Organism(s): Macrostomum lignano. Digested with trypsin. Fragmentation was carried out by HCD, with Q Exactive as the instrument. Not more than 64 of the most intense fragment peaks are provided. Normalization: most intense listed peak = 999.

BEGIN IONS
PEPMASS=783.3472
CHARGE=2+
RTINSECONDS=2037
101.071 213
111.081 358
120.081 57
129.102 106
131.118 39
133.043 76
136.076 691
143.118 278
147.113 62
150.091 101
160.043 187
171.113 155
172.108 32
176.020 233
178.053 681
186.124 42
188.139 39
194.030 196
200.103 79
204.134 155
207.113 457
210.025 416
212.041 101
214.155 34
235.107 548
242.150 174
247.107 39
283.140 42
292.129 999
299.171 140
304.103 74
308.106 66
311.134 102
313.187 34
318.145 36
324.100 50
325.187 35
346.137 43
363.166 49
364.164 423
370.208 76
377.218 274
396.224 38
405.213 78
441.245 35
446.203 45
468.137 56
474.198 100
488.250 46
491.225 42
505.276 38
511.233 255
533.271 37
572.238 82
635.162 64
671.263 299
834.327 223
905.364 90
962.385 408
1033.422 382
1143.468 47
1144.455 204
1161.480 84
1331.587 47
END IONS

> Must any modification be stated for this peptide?
Yes, the following: carbamidomethylation on C10 and carbamidomethylation on C12.

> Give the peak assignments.
147.113 -> y1+ +K | 204.134 -> y2+ +G | 364.164 -> y3+ +C(+57.02) | 511.233 -> y4+ +F | 671.263 -> y5+ +C(+57.02) | 834.327 -> y6+ +Y | 905.364 -> y7+ +A | 962.385 -> y8+ +G | 1033.422 -> y9+ +A | 1161.480 -> y10+ +Q | 1331.587 -> y12+ +GL | 235.107 -> b2+ +YA | 292.129 -> b3+ +G | 405.213 -> b4+ +L | 533.271 -> b5+ +Q | 129.102 -> y1-H2O+ | 186.124 -> y2-H2O+ | 1144.455 -> y10-NH3+ | 207.113 -> a2+ | 377.218 -> a4+ | 505.276 -> a5+ | 143.118 -> int GL-CO | 171.113 -> int GL | 172.108 -> int QA-CO | 200.103 -> int QA | 214.155 -> int LQ-CO | 242.150 -> int LQ | 299.171 -> int GLQ | 308.106 -> int C(+57.02)F | 313.187 -> int LQA | 324.100 -> int YC(+57.02) | 363.166 -> int AGAY | 370.208 -> int AGLQ | 468.137 -> int C(+57.02)FC(+57.02) | 101.071 -> imm. Q | 120.081 -> imm. F | 133.043 -> imm. C(cam) | 136.076 -> imm. Y

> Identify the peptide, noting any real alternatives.
YAGLQAGAYC(+57.02)FC(+57.02)GK
Match confidence: secure

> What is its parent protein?
WSC domain-containing protein (BOX15_Mlig032065g1, A0A267G580), residues 164 to 177; it is shared, with other genes numbering 4.

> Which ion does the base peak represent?
m/z 292.129: b3+, the first 3 residues (YAG), charge 1+.

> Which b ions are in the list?
b2, b3, b4 and b5.

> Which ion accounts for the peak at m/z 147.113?
It is y1+ at m/z 147.113: the last residue (K), charge 1+.